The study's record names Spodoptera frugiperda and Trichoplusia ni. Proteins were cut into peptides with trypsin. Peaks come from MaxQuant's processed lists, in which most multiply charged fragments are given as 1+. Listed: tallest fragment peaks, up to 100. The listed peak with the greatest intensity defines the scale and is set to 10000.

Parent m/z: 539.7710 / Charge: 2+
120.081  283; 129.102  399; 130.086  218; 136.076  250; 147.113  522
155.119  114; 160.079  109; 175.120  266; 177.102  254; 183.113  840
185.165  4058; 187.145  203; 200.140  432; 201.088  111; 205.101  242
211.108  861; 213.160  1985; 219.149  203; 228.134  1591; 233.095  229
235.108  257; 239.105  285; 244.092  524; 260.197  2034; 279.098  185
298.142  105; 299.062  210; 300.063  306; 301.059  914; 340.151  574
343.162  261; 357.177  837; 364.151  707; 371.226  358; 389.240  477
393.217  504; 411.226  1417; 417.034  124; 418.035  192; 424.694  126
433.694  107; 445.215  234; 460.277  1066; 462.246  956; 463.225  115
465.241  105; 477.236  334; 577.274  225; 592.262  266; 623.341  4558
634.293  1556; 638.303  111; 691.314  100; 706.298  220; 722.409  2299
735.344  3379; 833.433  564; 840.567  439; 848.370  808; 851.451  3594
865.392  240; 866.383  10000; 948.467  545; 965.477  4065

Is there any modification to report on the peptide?
Modifications to report: none.

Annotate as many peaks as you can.
175.120 (y1); 185.165 (a2); 213.160 (b2); 424.694 (y7-H2O^2); 433.694 (y7^2); 445.215 (y3-NH3); 462.246 (y3); 577.274 (y4); 634.293 (y5); 735.344 (y6); 848.370 (y7-H2O); 866.383 (y7)

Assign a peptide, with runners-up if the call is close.
IVMTGDTWR
Match probability: 99%

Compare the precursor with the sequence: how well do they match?
The m/z should be 539.7711 in theory, so the error is -0.2 ppm.

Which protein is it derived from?
Cation-transporting ATPase (LOC118280703, A0A9R0DY98, Spodoptera frugiperda), residues 842 to 850 (not unique: other genes encoding it, 3).

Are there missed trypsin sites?
It has none.

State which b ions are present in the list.
b2.